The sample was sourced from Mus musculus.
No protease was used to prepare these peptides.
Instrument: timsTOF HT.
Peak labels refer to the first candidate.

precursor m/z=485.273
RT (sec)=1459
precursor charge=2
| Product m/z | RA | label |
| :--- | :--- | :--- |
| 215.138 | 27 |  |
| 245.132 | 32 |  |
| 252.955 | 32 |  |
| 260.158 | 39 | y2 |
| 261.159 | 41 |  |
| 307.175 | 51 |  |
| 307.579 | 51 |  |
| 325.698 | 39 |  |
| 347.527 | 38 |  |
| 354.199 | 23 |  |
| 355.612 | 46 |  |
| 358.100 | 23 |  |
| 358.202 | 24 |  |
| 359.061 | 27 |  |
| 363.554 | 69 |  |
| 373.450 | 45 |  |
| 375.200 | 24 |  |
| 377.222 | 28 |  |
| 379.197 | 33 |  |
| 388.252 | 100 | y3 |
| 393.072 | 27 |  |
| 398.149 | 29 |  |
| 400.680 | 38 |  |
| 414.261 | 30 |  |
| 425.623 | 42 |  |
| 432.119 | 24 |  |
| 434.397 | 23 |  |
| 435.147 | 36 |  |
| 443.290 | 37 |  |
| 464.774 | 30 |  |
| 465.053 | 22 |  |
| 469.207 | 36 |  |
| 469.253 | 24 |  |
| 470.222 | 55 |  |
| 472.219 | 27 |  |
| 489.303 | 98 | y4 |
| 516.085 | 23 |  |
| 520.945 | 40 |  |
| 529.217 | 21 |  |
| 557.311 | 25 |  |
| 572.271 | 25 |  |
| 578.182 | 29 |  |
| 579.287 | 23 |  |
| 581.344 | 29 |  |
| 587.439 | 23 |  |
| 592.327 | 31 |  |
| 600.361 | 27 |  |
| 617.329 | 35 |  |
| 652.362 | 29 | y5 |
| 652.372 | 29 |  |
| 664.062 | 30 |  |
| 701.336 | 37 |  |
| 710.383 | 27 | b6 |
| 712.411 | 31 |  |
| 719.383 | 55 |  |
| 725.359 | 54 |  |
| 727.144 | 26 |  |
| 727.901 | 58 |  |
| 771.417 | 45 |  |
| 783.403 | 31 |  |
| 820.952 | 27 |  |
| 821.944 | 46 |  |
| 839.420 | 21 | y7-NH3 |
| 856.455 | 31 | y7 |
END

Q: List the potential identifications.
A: IGFYTKQI (prob. 0.99)

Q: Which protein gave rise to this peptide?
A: Mitogen-activated protein kinase kinase kinase 5 (Map3k5, O35099), residues 787 to 794.

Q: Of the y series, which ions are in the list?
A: y2, y3, y4, y5 and y7.